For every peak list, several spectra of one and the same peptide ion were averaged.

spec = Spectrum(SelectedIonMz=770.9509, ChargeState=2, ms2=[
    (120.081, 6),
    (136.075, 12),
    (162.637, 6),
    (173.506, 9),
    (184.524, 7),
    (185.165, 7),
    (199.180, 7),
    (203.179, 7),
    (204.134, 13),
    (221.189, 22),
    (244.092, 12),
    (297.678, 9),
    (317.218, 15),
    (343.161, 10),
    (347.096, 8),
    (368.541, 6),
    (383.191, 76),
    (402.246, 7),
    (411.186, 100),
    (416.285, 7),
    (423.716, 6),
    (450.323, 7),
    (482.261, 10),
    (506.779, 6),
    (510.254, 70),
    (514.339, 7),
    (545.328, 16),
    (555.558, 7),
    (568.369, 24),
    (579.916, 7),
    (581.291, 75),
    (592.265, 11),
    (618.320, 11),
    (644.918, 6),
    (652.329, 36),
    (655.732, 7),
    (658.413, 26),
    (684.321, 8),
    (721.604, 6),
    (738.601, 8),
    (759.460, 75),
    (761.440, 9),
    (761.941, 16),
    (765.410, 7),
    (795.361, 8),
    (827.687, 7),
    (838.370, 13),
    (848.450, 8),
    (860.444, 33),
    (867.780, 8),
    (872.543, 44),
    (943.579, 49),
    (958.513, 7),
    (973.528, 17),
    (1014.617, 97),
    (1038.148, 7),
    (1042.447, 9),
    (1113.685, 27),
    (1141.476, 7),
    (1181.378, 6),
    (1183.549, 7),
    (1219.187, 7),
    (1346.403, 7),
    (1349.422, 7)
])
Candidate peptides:
  QADIVAALTLEVLKG (0.99)
Mods: none
Elemental formula: C69H121N17O22
Share of listed intensity explained: 57%
Protein: Histidine ammonia-lyase (HAL, P42357)
Taxon: Homo sapiens
Residues whose order the peaks leave open: Q1-I4, K14-G15
Fragment assignments: [(204.13, "y2"), (317.22, "y3"), (416.29, "y4"), (545.33, "y5"), (658.41, "y6"), (759.46, "y7"), (872.54, "y8"), (943.58, "y9"), (1014.62, "y10"), (1113.69, "y11"), (411.19, "b4-NH3"), (510.25, "b5-NH3"), (581.29, "b6-NH3"), (652.33, "b7-NH3"), (765.41, "b8-NH3"), (761.94, "prec-H2O(2+)")]

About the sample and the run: Sample source (organism): Homo sapiens. The fragments were produced by HCD.